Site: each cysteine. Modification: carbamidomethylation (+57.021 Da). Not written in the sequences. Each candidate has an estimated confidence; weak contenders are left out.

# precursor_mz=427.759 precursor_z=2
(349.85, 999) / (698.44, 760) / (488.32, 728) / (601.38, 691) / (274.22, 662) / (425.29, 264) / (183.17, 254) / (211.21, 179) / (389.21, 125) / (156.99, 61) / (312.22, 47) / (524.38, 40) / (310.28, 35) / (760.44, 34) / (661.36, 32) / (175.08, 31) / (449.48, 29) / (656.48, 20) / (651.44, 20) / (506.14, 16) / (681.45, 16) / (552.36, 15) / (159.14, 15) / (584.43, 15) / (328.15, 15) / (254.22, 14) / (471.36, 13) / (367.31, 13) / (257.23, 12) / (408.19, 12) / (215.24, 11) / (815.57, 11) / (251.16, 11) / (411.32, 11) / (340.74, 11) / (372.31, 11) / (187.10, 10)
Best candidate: GVPLVDVR, 99%
PTMs: none
Molecular formula: C38H67N11O11
Stretches of unproven order: G1-V2
Ion assignments: 175.08 [y1], 274.22 [y2], 349.85 [y6^2+], 389.21 [y3], 488.32 [y4], 601.38 [y5], 698.44 [y6]

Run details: The protease here was trypsin. MS instrument: Orbitrap Fusion Lumos. Fragments were measured at unit resolution, so match them within 0.5 m/z.